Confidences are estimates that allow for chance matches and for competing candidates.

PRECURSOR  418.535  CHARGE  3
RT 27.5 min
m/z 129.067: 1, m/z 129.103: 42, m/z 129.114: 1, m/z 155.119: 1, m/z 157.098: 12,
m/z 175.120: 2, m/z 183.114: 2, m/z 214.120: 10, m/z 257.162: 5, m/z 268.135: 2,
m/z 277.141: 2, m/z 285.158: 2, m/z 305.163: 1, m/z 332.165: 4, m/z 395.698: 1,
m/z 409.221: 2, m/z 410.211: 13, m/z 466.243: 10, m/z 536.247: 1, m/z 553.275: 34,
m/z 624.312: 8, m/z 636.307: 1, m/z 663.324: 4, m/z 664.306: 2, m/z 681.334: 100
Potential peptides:
1) KEC(cam)TVELSC(cam)K	0.60
Observed mass: 1252.583 Da
Peaks accounted for:
129.103: y1-H2O
636.307: y5
Likely co-fragmented peptide: GVGASGSFR [z=2] - b2 157.098, y1 175.120, b3 214.120, b4 285.158, y3 409.221, y4 466.243, y5 553.275, y6 624.312, y7 681.334

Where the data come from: Digestion of the proteins employed trypsin. Precursors were fragmented using HCD; instrument: Orbitrap Fusion Lumos.